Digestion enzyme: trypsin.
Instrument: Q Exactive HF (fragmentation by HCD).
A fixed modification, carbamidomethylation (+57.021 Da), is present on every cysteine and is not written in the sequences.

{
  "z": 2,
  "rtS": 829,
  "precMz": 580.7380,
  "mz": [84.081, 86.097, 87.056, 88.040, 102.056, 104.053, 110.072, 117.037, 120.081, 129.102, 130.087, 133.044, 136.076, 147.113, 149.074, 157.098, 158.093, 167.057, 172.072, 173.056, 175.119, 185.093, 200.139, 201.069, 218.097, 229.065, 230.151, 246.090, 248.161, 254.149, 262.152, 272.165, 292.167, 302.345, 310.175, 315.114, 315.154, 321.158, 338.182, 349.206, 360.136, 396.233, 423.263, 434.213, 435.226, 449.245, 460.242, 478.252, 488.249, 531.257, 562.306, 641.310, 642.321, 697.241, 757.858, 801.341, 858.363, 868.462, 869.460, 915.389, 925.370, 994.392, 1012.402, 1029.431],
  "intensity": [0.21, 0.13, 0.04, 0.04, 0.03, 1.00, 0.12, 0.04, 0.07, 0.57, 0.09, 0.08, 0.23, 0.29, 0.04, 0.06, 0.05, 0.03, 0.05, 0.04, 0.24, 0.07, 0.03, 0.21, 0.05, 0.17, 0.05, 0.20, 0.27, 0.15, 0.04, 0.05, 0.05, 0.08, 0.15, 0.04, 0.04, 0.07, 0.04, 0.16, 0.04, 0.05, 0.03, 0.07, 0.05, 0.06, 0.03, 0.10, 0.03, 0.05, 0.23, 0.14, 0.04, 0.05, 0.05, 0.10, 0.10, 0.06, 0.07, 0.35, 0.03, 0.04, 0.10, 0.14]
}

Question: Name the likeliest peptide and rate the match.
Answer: MNGGCYETTK
Certainty: firm, 99%

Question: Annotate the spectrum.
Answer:
mz,ion
84.081,imm. K-NH3
87.056,imm. N
102.056,imm. E
104.053,imm. M
129.102,y1-H2O
130.087,y1-NH3
133.044,imm. C(cam)
136.076,imm. Y
147.113,y1
172.072,internal NG
218.097,a2
229.065,b2-NH3
230.151,y2-H2O
246.090,b2
248.161,y2
321.158,y5++
349.206,y3
360.136,b4
460.242,y4-H2O
478.252,y4
641.310,y5
801.341,y6
858.363,y7
915.389,y8
1012.402,y9-NH3
1029.431,y9

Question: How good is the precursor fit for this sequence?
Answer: That is an error of -2.0 ppm, since the calculated m/z is 580.7392.